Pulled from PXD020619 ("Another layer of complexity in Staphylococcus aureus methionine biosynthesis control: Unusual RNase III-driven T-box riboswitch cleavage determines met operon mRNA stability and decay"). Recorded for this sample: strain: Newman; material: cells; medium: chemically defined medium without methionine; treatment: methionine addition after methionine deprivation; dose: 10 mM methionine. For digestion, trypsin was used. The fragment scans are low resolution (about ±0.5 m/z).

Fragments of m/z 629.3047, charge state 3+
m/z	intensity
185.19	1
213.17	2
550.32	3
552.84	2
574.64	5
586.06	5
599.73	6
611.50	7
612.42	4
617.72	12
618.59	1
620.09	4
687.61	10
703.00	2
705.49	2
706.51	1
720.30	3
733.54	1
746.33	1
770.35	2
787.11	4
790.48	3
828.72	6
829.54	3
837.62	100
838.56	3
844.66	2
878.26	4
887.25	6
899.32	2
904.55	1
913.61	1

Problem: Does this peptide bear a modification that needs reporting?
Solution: No, none.

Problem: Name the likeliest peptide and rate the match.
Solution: IVTYKFDDNGFEFYK
Probability: 99%

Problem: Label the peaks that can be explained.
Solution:
mz,ion
790.48,y6
705.49,y11²⁺
787.11,y12²⁺ +Y
837.62,y13²⁺ +T